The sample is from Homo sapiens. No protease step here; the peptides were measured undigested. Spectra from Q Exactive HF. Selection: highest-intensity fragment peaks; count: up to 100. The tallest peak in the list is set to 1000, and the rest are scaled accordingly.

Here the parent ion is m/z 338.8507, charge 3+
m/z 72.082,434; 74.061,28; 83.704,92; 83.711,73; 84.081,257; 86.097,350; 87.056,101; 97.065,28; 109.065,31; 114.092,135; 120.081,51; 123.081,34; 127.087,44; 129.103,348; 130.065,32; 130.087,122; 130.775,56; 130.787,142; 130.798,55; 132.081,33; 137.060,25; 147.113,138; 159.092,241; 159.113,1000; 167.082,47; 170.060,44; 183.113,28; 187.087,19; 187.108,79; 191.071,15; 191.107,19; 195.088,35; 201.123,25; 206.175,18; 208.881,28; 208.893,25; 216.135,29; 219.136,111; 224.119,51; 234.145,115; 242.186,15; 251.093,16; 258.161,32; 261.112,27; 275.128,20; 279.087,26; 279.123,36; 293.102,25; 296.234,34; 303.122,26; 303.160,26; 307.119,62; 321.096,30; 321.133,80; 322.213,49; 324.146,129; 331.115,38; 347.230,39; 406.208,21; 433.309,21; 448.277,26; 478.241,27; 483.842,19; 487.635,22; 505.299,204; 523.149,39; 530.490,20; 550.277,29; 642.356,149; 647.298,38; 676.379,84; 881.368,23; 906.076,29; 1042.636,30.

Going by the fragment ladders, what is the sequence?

The uncharged mass of the precursor at m/z 338.8507 (3+) is 1013.530 Da.

Reading from the C-terminal end, the y series starts at water plus a proton (19.018):
y1 147.113: +128.095 = K
y2 234.145: +87.032 = S
y3 347.230: +113.085 = L/I
y4 448.277: +101.047 = T
y5 505.299: +57.022 = G
y6 642.356: +137.057 = H
Taking the last y ion from MH+ leaves 372.18 = a gap, not read here

Sequence with mass gaps: (372.18 Da)HGTLSK. I and L are not distinguished.

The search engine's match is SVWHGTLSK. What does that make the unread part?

The gap of 372.18 is SVW, calculated 372.180.
Its calculated mass is 1013.529 Da, and the precursor gives 1013.530.

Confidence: confident, 99%
Peak annotations: 159.113: a2, 72.082: imm. V, 86.097: imm. L/I, 129.103: y1-H2O, 84.081: imm. K-NH3, 159.092: imm. W, 505.299: y5, 642.356: y6, 147.113: y1, 324.146: internal-WH, 130.087: y1-NH3, 234.145: y2, 187.108: b2, 347.230: y3, 195.088: internal-HG, 216.135: y2-H2O, 183.113: internal-LS-H2O, 74.061: y1^2+, 448.277: y4, 201.123: internal-LS, 406.208: y7-NH3^2+